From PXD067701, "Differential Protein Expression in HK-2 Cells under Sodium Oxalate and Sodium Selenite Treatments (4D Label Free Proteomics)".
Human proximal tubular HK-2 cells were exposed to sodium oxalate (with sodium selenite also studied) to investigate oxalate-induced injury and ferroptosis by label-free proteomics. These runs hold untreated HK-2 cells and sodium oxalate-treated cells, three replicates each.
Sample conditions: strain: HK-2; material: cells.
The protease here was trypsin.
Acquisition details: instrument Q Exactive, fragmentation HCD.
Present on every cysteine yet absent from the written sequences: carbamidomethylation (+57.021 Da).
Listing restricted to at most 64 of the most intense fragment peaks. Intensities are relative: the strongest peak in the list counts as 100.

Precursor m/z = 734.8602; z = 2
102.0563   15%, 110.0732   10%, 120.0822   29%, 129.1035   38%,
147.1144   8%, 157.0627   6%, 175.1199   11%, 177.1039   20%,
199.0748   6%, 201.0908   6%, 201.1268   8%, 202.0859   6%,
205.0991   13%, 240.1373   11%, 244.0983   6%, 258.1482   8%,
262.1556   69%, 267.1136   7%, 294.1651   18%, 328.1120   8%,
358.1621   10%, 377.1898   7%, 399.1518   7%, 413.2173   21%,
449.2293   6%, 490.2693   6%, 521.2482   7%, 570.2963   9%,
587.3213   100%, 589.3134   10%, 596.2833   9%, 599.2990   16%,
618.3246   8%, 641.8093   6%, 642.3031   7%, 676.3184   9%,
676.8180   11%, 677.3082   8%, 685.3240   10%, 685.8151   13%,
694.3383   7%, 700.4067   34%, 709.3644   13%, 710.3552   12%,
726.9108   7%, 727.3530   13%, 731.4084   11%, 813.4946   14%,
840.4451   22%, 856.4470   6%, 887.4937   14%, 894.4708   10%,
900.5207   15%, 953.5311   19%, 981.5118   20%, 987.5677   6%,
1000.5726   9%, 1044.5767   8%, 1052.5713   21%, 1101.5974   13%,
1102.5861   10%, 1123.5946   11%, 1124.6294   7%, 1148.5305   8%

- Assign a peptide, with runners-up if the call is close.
  ESEAASYLDQISR 0.99

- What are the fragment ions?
  175.12 = y1 +R, 262.16 = y2 +S, 618.32 = y5 +DQI, 731.41 = y6 +L, 894.47 = y7 +Y, 981.51 = y8 +S, 1123.59 = y10 +AA, 199.07 = b2-H2O, 328.11 = b3-H2O, 399.15 = b4-H2O, 102.06 = a1

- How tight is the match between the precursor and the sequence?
  Compared with the calculated m/z (734.8494), the error amounts to +14.8 ppm.